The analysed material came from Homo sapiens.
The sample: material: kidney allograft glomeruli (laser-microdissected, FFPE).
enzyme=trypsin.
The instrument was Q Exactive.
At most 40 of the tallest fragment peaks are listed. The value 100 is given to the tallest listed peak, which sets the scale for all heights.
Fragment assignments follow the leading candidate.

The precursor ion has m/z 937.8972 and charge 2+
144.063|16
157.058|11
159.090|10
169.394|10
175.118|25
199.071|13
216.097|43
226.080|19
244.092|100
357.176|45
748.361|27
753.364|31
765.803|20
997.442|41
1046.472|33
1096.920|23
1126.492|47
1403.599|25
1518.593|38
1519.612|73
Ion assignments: 175.118: y1 +R, 753.364: y5, 997.442: y7 +ED, 1126.492: y8 +E, 1403.599: y10 +NY, 1518.593: y11 +D, 244.092: b2 +NE, 357.176: b3 +I, 226.080: b2-H2O, 216.097: a2
Candidates: {"NEIDNYEEDYQK(fo)MR": "85%"}
Mods: formylation on K12
Molecular formula: C78H115N21O31S
Precursor mass error: +0.5 ppm
Explained intensity: 64%
Source protein: Spectrin beta chain, non-erythrocytic 1 (SPTBN1, Q01082)
Precursor neutral mass: 1873.780 Da
Stretches of unproven order: N1-E2, N5-Y6, E8-D9, Y10-M13